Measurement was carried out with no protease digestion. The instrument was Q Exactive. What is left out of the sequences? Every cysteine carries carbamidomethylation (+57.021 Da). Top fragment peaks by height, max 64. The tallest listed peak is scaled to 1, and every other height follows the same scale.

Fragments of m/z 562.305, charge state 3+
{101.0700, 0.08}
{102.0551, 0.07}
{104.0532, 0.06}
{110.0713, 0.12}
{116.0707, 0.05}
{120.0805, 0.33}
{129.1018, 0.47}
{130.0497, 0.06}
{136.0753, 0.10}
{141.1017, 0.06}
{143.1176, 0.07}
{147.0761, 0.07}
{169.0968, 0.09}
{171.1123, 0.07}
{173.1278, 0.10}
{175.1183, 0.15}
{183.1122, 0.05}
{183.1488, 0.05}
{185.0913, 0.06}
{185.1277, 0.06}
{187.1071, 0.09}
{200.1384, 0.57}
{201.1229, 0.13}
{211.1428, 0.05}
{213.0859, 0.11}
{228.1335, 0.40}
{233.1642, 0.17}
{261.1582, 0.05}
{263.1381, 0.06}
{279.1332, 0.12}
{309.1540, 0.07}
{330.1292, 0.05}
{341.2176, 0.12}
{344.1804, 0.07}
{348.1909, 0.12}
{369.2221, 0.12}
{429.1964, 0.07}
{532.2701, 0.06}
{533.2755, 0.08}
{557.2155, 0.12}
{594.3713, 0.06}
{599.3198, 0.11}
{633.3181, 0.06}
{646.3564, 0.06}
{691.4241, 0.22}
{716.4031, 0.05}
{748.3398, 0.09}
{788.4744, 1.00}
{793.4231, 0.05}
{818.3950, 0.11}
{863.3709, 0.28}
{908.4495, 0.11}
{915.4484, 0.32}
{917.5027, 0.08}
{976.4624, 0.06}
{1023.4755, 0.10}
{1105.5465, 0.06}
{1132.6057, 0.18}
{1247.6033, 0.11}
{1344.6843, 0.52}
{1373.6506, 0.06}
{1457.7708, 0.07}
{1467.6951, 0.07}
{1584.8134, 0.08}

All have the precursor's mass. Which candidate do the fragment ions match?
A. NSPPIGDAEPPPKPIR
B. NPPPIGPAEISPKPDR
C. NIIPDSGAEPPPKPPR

Which one? C, NIIPDSGAEPPPKPPR. The counts of b and y ions that match are 1 for A, 2 for B and 10 for C.

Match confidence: high
Fragment annotation: {"E immonium": 102.0551, "y1": 175.1183, "int IP-28": 183.1488, "int PD-28": 185.0913, "a2": 200.1384, "int IP": 211.1428, "int PD": 213.0859, "b2": 228.1335, "b3": 341.2176, "y3": 369.2221, "int PDSGAE": 557.2155, "y5": 594.3713, "y6": 691.4241, "y7": 788.4744, "b10-18": 976.4624, "y11": 1132.6057, "y13": 1344.6843, "y14": 1457.7708}